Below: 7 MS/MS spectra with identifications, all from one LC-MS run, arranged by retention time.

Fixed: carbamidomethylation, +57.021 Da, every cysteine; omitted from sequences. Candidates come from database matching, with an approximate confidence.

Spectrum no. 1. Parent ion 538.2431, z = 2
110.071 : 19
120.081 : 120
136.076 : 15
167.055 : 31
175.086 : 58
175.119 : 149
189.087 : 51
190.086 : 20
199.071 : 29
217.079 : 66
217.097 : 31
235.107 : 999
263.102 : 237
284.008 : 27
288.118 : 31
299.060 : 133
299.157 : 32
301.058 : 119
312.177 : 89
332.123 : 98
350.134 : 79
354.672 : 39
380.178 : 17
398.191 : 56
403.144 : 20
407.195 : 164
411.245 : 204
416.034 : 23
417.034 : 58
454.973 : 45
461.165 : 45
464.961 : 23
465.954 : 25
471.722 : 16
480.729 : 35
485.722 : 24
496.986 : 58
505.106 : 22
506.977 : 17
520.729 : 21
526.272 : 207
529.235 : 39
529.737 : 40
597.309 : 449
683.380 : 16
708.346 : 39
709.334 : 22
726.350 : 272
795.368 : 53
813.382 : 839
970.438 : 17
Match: DFSQ(+0.98)ADVHR
Reliability: 99%
Residues whose order the peaks leave open: none
Ions assigned:
a2+	235.11
y7+	813.38
y5+	597.31
y6+	726.35
b2+	263.10
y4+	526.27
y3+	411.25
y7++	407.20
y1+	175.12
imm F	120.08
b3-H2O+	332.12
y2+	312.18
b3+	350.13
SQ(+0.98) internal	217.08
y7-H2O++	398.19
y7-H2O+	795.37
SQ(+0.98)-CO internal	189.09
b4-H2O+	461.17
precursor-H2O++ iso1	529.74
y6-H2O++	354.67
precursor-H2O++	529.24
y6-H2O+	708.35
y8++	480.73
y5++	299.16
SQ(+0.98)A internal	288.12
SQ(+0.98)-H2O internal	199.07
SQ(+0.98)AD internal	403.14
imm H	110.07
y8-H2O++	471.72

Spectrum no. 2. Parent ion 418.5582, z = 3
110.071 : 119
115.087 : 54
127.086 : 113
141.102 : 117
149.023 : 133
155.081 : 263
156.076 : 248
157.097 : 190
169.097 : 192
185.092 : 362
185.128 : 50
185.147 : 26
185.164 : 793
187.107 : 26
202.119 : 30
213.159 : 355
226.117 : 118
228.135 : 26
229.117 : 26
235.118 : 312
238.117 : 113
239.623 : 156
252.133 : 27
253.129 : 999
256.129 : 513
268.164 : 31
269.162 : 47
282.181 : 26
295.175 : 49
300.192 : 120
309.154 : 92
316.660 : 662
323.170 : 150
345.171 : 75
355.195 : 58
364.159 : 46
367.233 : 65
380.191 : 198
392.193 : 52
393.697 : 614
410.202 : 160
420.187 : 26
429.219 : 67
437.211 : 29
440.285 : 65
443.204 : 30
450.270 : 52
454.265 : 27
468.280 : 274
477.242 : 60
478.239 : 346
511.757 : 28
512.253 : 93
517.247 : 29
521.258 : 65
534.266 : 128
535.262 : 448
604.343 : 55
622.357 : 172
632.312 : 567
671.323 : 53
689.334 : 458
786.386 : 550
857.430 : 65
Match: LVSPAPGPGPQPH
Reliability: 99%
Residues whose order the peaks leave open: L1-V2, P10-Q11
Ions assigned:
y2+	253.13
a2+	185.16
y6++	316.66
y8++	393.70
y6+	632.31
y8+	786.39
SPA internal	256.13
y7+	689.33
y5+	535.26
SP internal	185.09
b2+	213.16
y4+	478.24
y2-H2O+	235.12
b5+	468.28
PG internal	155.08
y1+	156.08
PGPQ internal	380.19
PA internal	169.10
SP-CO internal	157.10
b7+	622.36
y4++	239.62
PQP internal	323.17
PGPGPQ internal	534.27
b3+	300.19
imm H	110.07
PQ internal	226.12
PA-CO internal	141.10
PG-CO internal	127.09
SPA-H2O internal	238.12
y11-H2O++	512.25
PGPG internal	309.15
y7++	345.17
y9++	429.22
y11++	521.26
a5+	440.29
y9+	857.43
PGPQP internal	477.24
VSPA internal	355.20
b7-H2O+	604.34
b5-H2O+	450.27
y3-NH3+	364.16
PGP internal	252.13
VS internal	187.11
b3-H2O+	282.18

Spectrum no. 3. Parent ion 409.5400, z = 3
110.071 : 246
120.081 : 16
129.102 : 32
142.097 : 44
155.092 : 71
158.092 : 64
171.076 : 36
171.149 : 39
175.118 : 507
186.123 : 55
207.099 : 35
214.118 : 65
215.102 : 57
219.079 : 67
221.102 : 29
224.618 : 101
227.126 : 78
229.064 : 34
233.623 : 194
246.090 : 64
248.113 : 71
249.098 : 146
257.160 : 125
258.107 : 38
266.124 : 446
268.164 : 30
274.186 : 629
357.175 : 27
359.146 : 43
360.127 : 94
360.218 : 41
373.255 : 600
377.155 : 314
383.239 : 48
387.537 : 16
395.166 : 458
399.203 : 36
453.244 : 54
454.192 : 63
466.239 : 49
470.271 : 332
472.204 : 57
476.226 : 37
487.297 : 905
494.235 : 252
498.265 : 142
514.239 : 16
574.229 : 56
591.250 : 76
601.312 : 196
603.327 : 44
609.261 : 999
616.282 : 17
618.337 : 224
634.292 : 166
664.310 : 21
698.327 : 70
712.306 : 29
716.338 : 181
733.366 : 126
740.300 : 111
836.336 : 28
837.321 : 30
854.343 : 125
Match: HQEVDMNVVR
Reliability: 90%
Residues whose order the peaks leave open: H1-Q2
Ions assigned:
b5+	609.26
y4+	487.30
y2+	274.19
y3+	373.26
y1+	175.12
b3+	395.17
b2+	266.12
y4-NH3+	470.27
b3-H2O+	377.16
b4+	494.24
imm H	110.07
y5+	618.34
y5-NH3+	601.31
y6-NH3+	716.34
b2-NH3+	249.10
y6+	733.37
b7+	854.34
y2-NH3+	257.16
b6+	740.30
b5-H2O+	591.25
b2-H2O+	248.11
NV internal	214.12
y1-NH3+	158.09
MN internal	246.09
VD internal	215.10
QEVD internal	472.20
NV-CO internal	186.12
a4+	466.24
QE internal	258.11
b4-H2O+	476.23
b7-NH3+	837.32
a6+	712.31
b7-H2O+	836.34
QEV internal	357.18

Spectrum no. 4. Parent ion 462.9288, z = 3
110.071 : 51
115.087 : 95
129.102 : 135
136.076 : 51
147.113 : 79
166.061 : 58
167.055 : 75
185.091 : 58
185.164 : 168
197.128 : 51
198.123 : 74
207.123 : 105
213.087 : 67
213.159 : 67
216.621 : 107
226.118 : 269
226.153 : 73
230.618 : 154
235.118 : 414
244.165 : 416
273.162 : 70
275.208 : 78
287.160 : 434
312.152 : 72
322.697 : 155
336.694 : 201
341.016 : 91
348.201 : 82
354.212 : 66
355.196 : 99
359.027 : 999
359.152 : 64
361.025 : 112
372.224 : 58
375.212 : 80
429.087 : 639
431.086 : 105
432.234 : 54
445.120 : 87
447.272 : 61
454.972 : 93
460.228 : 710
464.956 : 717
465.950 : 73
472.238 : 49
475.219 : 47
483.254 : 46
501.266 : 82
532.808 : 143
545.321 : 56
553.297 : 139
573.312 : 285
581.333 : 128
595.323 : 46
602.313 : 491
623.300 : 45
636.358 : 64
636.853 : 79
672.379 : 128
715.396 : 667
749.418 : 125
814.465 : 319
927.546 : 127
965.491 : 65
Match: PQPHLVITEQPK
Reliability: 99%
Residues whose order the peaks leave open: P1-Q2
Ions assigned:
b4+	460.23
y6+	715.40
y5+	602.31
b5++	287.16
y2+	244.17
PH internal	235.12
y7+	814.47
b5+	573.31
b2+	226.12
b6++	336.69
LV-CO internal	185.16
b4++	230.62
y9++	532.81
y1-H2O+	129.10
b6+	672.38
y10++	581.33
y8+	927.55
PH-CO internal	207.12
y3-NH3+	355.20
PHL internal	348.20
y4+	501.27
y11-NH3++	636.85
y1+	147.11
a2+	198.12
y2-H2O+	226.15
LV internal	213.16
y3-H2O+	354.21
y11-H2O++	636.36
PHLV internal	447.27
y3+	372.22
a5+	545.32
a4+	432.23
imm H	110.07
ITEQ internal	472.24
y4-H2O+	483.25

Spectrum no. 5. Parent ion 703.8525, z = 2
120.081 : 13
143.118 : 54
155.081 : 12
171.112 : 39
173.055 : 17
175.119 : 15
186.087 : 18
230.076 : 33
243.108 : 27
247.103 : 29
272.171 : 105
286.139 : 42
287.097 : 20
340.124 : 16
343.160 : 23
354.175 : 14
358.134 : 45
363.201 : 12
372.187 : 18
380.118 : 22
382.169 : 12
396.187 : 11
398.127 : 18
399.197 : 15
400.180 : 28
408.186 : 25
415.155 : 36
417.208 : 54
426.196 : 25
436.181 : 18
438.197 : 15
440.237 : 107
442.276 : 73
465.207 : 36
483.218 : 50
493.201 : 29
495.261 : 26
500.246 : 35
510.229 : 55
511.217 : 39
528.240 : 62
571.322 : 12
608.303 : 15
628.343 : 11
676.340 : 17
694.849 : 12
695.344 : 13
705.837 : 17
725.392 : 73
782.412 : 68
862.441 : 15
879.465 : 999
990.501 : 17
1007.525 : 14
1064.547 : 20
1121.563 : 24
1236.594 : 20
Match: GLDGGQPGPGEGLPR
Reliability: 99%
Residues whose order the peaks leave open: G1-L2, G12-L13
Ions assigned:
y9+	879.47
y9++	440.24
y2+	272.17
y4+	442.28
y7+	725.39
y8+	782.41
b6+	528.24
b6-H2O+	510.23
a2+	143.12
DGGQ internal	358.13
b3+	286.14
b2+	171.11
b6-NH3+	511.22
a6+	500.25
DGG internal	230.08
b5+	400.18
GGQ internal	243.11
y10-H2O++	495.26
y12+	1121.56
b4+	343.16
y11+	1064.55
y13+	1236.59
GQ internal	186.09
a5+	372.19
y10-NH3+	990.50
DG internal	173.06
y9-NH3+	862.44
y1+	175.12
PGPGE internal	438.20
y10+	1007.53
precursor-NH3++	695.34
y7++	363.20
b5-H2O+	382.17
precursor-H2O++	694.85
PG internal	155.08
y5+	571.32
y6+	628.34

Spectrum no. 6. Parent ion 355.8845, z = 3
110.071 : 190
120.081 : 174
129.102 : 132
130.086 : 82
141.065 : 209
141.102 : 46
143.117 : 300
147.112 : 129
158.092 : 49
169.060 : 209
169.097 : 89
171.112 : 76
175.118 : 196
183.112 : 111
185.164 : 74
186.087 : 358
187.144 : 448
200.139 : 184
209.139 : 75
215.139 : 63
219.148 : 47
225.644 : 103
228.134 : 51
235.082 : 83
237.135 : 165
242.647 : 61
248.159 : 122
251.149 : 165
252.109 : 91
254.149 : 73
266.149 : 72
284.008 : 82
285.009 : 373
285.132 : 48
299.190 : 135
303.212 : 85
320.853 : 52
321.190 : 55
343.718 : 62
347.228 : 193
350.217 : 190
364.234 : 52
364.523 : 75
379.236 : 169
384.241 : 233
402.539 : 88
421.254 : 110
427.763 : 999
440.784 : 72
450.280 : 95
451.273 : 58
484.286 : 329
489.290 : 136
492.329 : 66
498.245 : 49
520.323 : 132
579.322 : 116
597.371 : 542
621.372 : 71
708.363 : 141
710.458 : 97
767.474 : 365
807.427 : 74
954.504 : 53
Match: ANLGILHVTK
Reliability: 99%
Residues whose order the peaks leave open: A1-N2
Ions assigned:
y5+	597.37
y7+	767.47
b2+	186.09
y4+	484.29
y7++	384.24
b2-NH3+	169.06
y3+	347.23
LHV internal	350.22
imm H	110.07
y9-NH3++	489.29
y5++	299.19
y1-H2O+	129.10
y1+	147.11
y2+	248.16
GILH internal	421.25
y6+	710.46
y1-NH3+	130.09
y8++	440.78
y4++	242.65
ILH internal	364.23
a2+	158.09

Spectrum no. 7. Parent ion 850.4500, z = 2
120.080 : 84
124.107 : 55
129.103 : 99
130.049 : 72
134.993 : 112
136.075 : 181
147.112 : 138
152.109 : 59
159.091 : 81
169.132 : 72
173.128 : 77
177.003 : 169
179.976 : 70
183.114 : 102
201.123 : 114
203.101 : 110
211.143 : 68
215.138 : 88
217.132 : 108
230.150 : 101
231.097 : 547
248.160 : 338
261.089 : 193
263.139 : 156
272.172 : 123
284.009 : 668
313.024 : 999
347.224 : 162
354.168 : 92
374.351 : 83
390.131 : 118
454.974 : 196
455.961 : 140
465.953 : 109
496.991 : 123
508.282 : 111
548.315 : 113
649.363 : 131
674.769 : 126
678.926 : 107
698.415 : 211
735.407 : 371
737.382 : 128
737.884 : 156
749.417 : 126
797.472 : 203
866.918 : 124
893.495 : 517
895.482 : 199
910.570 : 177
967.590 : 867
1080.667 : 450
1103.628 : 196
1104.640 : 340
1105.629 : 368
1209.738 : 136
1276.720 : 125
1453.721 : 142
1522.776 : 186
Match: TEMEELGLVTHLVTK
Reliability: 99%
Residues whose order the peaks leave open: T1-E2, M3-E5, L8-V9, T10-L12
Ions assigned:
y9+	967.59
b2+	231.10
y10+	1080.67
y13++	735.41
y2+	248.16
y6+	698.42
y8+	910.57
y3+	347.22
y1+	147.11
EME internal	390.13
a2+	203.10
y2-H2O+	230.15
y1-H2O+	129.10

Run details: The specimen is from Homo sapiens. MS2 fragmentation method: HCD.